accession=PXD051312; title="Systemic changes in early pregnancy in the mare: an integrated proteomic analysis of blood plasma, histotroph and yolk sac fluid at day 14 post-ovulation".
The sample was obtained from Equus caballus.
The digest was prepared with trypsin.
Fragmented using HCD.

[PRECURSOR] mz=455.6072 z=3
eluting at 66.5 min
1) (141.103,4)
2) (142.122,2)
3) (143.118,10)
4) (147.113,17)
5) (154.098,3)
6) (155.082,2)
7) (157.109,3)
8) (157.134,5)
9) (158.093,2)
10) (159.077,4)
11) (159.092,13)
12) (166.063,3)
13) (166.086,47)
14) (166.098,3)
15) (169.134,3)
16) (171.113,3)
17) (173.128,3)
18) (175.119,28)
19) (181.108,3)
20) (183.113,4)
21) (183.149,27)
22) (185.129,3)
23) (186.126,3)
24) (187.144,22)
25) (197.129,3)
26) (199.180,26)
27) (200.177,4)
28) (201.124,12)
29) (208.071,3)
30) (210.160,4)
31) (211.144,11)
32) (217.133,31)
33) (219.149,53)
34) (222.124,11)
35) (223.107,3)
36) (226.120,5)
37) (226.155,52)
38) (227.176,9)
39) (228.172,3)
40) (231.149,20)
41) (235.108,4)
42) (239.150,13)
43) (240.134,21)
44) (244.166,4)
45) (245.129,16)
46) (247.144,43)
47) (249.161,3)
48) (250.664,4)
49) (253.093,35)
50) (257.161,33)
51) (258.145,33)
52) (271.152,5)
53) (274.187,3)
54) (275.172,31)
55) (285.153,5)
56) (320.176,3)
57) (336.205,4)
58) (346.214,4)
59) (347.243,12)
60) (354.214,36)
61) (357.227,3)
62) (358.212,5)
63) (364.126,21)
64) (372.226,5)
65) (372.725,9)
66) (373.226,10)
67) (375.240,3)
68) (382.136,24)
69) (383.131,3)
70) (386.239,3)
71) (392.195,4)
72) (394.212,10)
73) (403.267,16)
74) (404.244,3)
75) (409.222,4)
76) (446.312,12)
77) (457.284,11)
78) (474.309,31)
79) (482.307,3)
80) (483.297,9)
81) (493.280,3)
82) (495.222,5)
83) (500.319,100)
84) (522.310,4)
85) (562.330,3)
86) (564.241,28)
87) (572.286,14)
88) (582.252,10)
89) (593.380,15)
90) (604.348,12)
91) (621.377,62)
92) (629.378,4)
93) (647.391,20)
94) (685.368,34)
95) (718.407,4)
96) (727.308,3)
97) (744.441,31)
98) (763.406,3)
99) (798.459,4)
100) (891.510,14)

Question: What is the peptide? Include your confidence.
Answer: KVFVFPFPKQK
Reliability: 0.99

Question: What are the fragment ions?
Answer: y4 (500.319), b5 (621.377), internal PKQ (354.214), y2-NH3 (258.145), y2-H2O (257.161), y6 (744.441), b4 (474.309), y2 (275.172), y5 (647.391), y1 (147.113), y3 (403.267), a5 (593.380), y7 (891.510), a3 (347.243), b5-NH3 (604.348), a4 (446.312), b4-NH3 (457.284), b2-NH3 (211.144), internal FVF (394.212), internal FPK (373.226), y6++ (372.725), y4-NH3 (483.297), b3-NH3 (358.212), b2-H2O (210.160), y4++ (250.664), internal VFV (346.214), a2 (200.177), internal FPF (392.195), y3-NH3 (386.239), b3 (375.240), b3-H2O (357.227), y4-H2O (482.307), internal VFVF (493.280), b2 (228.172)

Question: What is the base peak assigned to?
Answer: The ion at m/z 500.319 is y4, corresponding to the last 4 residues (PKQK), charge 1+.

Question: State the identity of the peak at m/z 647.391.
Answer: The ion observed at m/z 647.391 is y5. It represents the last 5 residues (FPKQK), charge 1+.

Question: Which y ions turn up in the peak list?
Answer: y1, y2, y3, y4, y5, y6 and y7.

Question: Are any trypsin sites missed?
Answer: Cleavage was missed after K1 and K9, for a total of 2.